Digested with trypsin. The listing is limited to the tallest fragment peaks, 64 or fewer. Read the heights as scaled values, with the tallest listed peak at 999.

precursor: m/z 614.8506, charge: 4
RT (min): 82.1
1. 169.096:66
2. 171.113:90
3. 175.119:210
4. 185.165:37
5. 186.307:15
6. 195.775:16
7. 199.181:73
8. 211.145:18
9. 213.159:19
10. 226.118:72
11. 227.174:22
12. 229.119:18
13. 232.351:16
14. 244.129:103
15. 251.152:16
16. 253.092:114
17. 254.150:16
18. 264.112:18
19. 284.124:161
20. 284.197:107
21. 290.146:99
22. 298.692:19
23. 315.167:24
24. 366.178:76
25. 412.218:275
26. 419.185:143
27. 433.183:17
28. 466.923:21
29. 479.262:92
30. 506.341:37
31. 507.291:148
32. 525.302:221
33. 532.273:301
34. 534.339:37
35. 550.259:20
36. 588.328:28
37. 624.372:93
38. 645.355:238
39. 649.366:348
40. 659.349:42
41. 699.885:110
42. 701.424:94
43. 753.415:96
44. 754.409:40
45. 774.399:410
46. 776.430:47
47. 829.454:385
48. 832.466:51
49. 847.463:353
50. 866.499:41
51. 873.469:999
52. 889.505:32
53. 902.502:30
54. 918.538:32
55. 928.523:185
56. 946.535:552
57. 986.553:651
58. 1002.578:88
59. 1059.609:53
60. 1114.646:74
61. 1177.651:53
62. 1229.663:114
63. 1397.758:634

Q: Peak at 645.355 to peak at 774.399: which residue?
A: The gap equals 129.044 and corresponds to glutamate (E), which has a residue mass of 129.043.

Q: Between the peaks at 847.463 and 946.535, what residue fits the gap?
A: The residue matching the gap of 99.072 is valine (V), residue mass 99.068.

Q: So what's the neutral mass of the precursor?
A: The calculation (m/z − 1.00728) × 4 returns 2455.373 Da.

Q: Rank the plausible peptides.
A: {"AVILHDPTVLPADKIVEIIEDR": "99%"}

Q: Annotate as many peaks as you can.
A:
175.119 y1
290.146 y2
419.185 y3
532.273 y4
645.355 y5
774.399 y6
873.469 y7
986.553 y8
1114.646 y9
1229.663 y10
1397.758 y12
171.113 b2
284.197 b3
534.339 b5
649.366 b6
847.463 b8
946.535 b9
1059.609 b10
829.454 b8-H2O
928.523 b9-H2O
506.341 a5
918.538 a9
169.096 internal PA
185.165 internal VI-CO
199.181 internal IL-CO
211.145 internal LP
213.159 internal VI
227.174 internal IL
229.119 internal VE
244.129 internal DK
251.152 internal LH
253.092 internal HD
284.124 internal PAD
315.167 internal ADK
366.178 internal LHD
412.218 internal PADK
479.262 internal ILHD
525.302 internal PADKI
624.372 internal PADKIV

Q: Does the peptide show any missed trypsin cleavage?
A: The chain stayed uncut after K14, which makes 1.

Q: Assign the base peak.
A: The peak at m/z 873.469 is the ion y7, which here means the last 7 residues (VEIIEDR), charge 1+.